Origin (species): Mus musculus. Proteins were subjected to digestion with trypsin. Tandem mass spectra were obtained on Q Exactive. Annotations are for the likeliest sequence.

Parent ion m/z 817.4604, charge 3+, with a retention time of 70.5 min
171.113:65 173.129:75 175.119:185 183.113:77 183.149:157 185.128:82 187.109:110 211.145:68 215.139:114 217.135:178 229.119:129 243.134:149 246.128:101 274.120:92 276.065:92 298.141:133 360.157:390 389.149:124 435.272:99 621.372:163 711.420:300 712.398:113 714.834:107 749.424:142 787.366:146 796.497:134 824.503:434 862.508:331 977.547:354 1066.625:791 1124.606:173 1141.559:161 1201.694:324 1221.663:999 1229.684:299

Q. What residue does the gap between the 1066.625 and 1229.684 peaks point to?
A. gap=163.059; residue=tyrosine (Y); residue mass=163.063

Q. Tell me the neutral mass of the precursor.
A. 2449.359 Da, which is the difference m/z − 1.00728 multiplied by 3.

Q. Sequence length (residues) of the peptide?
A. It has 21 residues.

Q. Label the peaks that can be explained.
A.
- y1, 175.12
- y3, 435.27
- y5, 621.37
- y6, 749.42
- y7, 862.51
- y8, 977.55
- y9, 1124.61
- y10, 1221.66
- b7, 711.42
- b8, 824.50
- b10, 1066.63
- b11, 1229.68
- a11, 1201.69
- int. GI, 171.11
- int. SV, 187.11
- int. IE-CO, 215.14
- int. DL, 229.12
- int. IE, 243.13
- int. PFD, 360.16

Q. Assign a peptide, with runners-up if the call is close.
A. VRVPTTGIIEYPFDLQSVIFR
Chance of being right: 0.99

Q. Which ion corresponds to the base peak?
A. The identity of the m/z 1221.663 peak is y10: the last 10 residues (PFDLQSVIFR), charge 1+.

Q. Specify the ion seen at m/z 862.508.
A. The ion y7 gives the peak at m/z 862.508; it corresponds to the last 7 residues (LQSVIFR), charge 1+.